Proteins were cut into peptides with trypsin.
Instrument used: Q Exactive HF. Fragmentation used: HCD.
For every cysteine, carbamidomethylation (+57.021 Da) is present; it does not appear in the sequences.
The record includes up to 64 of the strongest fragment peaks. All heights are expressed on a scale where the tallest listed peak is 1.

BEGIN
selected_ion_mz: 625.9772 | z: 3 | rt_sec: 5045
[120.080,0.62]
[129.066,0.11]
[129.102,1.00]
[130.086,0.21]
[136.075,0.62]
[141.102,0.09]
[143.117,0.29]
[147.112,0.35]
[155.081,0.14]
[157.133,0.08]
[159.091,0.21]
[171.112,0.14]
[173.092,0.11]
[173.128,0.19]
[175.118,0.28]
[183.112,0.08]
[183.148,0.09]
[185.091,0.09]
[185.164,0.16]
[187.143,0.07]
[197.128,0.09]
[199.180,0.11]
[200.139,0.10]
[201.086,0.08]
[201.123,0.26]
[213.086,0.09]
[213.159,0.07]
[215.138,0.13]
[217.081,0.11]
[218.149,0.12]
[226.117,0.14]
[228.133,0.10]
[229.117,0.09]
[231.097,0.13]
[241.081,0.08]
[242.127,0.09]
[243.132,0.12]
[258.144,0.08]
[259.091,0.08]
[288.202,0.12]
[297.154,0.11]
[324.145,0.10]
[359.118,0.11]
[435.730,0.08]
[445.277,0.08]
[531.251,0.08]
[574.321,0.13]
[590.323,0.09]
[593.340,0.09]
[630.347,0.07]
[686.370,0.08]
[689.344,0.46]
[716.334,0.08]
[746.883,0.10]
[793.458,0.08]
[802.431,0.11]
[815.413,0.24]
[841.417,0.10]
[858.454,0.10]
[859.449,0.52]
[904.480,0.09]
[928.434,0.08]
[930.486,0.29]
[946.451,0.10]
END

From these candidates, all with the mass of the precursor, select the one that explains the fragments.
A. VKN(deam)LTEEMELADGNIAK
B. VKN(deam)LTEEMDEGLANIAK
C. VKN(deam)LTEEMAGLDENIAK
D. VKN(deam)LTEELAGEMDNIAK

C, peptide VKN(deam)LTEEMAGLDENIAK. The b and y ions that match come to 8 for A, 9 for B, 12 for C and 6 for D.

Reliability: very likely
Peak assignments:
129.102  y_1-H2O
130.086  y_1-NH3
147.112  y_1
200.139  y_2-H2O
201.123  y_2-NH3
218.149  y_2
359.118  DEN internal
445.277  y_4
574.321  y_5
686.370  b_6
689.344  y_6
716.334  b_13²⁺
802.431  y_7
815.413  b_7
859.449  y_8
928.434  b_8-H2O
930.486  y_9
946.451  b_8